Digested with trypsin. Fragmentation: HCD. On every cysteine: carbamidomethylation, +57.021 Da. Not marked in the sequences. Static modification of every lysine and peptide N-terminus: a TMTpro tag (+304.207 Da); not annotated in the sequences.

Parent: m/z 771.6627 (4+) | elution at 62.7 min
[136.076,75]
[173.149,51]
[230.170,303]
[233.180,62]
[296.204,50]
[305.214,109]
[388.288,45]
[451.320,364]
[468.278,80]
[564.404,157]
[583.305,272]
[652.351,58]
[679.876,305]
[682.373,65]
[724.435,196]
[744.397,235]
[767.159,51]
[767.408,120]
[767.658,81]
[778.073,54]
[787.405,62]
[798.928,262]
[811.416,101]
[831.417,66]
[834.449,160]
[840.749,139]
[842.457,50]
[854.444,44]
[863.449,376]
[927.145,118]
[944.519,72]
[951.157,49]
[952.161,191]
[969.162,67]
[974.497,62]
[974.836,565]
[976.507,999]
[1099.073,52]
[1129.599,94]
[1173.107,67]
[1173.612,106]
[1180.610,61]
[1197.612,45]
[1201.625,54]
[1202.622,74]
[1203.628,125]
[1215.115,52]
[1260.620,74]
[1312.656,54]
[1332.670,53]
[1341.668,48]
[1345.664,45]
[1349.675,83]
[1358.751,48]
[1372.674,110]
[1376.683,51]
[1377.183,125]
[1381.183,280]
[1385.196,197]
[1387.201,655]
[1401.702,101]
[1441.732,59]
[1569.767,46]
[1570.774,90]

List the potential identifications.
1. YDVEKDEPVRDANGYCIK	0.99

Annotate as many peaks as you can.
136.076 [Imm-Y], 305.214 [cleaved tag], 451.320 [y1+], 468.278 [b1+], 564.404 [y2+], 583.305 [b2+], 652.351 [b11+++], 679.876 [b6++], 682.373 [b3+], 724.435 [y3+], 744.397 [b7++], 767.159 [precursor-H2O++++], 767.408 [precursor-NH3++++], 767.658 [precursor-NH3++++ isotope], 787.405 [b15+++], 798.928 [y11++], 811.416 [b4+], 834.449 [y16+++], 840.749 [b16+++], 842.457 [b9++], 854.444 [y12-H2O++], 863.449 [y12++], 944.519 [y5+], 1099.073 [b14++], 1129.599 [y7+], 1180.610 [b15++], 1201.625 [y15++], 1260.620 [b16++], 1358.751 [b6+]

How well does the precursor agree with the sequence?
By calculation the m/z is 771.6627, which means an error of +0.1 ppm.

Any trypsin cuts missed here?
2 in total, after K5 and R10.

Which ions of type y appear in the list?
y1, y2, y3, y5, y7, y11, y12, y15 and y16.